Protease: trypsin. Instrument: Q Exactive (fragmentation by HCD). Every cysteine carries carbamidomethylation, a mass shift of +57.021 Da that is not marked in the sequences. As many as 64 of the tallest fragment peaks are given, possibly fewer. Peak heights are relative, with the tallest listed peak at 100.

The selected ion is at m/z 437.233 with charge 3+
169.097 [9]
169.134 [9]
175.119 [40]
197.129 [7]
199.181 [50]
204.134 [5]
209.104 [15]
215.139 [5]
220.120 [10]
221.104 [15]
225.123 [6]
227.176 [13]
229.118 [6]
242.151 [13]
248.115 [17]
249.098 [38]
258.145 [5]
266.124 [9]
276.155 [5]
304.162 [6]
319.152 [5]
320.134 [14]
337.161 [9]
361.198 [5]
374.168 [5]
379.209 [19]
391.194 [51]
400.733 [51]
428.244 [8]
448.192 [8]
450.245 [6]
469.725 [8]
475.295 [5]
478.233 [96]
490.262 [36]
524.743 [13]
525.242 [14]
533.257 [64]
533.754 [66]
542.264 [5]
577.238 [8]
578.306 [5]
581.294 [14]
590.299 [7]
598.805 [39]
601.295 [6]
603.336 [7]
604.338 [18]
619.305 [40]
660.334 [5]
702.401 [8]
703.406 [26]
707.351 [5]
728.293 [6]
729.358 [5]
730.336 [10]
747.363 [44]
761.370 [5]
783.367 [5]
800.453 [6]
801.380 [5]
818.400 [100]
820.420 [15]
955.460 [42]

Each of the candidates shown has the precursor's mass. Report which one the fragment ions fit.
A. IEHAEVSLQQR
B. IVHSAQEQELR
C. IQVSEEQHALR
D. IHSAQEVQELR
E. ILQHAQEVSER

Selected: E, ILQHAQEVSER.

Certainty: 99%
Ion assignments:
- y1, 175.12
- a2, 199.18
- int. HA, 209.10
- b2, 227.18
- int. EV, 229.12
- int. LQ, 242.15
- int. QH, 266.12
- y2, 304.16
- int. QHA, 337.16
- y3-NH3, 374.17
- int. LQH, 379.21
- y3, 391.19
- int. LQHA, 450.25
- y8-NH3(2+), 469.73
- y8(2+), 478.23
- y4, 490.26
- y9-H2O(2+), 533.26
- y9-NH3(2+), 533.75
- y9(2+), 542.26
- y10(2+), 598.81
- y5-H2O, 601.30
- y5, 619.31
- y6-H2O, 729.36
- y6-NH3, 730.34
- y6, 747.36
- y7-NH3, 801.38
- y7, 818.40
- y8, 955.46